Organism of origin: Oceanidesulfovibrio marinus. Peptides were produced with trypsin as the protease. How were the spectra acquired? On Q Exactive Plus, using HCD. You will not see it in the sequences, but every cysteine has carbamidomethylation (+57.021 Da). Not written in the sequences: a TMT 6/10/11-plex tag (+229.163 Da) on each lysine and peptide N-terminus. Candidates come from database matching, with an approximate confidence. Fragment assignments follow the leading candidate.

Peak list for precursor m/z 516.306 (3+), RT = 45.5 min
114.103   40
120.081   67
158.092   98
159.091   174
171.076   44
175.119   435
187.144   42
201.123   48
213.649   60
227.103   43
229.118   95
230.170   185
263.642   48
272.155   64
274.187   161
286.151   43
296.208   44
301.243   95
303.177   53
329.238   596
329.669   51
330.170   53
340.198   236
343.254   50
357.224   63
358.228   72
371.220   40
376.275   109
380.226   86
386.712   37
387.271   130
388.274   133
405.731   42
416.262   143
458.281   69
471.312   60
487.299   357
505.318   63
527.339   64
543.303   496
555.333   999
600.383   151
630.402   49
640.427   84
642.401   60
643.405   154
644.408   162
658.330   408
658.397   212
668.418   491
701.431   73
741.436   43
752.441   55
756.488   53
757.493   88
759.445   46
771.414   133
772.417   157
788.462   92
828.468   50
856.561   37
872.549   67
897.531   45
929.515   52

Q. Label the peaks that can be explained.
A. 175.119 -> y1 +R, 303.177 -> y2 +Q, 416.262 -> y3 +L, 487.299 -> y4 +A, 600.383 -> y5 +L, 701.431 -> y6 +T, 788.462 -> y7 +S, 343.254 -> b1 +L, 458.281 -> b2 +D, 658.397 -> b4 +SL, 759.445 -> b5 +T, 158.092 -> y1-NH3, 286.151 -> y2-NH3, 741.436 -> b5-H2O, 828.468 -> b6-H2O, 929.515 -> b7-H2O, 630.402 -> a4, 230.170 -> cleaved tag

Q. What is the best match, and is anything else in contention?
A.
  LDSLTSTLALQR (almost certain)